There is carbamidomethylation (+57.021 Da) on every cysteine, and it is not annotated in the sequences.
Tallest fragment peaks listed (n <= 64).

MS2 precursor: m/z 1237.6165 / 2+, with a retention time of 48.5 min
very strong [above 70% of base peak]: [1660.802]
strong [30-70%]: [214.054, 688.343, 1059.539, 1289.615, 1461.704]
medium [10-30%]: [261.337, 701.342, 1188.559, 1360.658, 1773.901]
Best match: VVSGQTEIAQTATEGWKAENAQR, probability 0.90
Modified residues: none | Formula: C104H168N32O38 | Monoisotopic mass: 2473.2197 Da | Precursor error: -0.5 ppm | Matched intensity: 88% | Neutral mass: 2473.218 Da | Stretches of unproven order: V1-E7, A9-Q10, G15-K17, A18-R23
Identified fragments: 1660.802: y15, 1059.539: y9, 688.343: y6, 1461.704: y13, 1289.615: y11, 701.342: b7, 1188.559: y10, 1773.901: y16, 1360.658: y12

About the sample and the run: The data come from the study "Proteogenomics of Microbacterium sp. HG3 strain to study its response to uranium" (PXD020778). The sample comes from Microbacterium sp. Recorded for this sample: strain: HG3. For digestion, trypsin was used. Spectra from Q Exactive HF.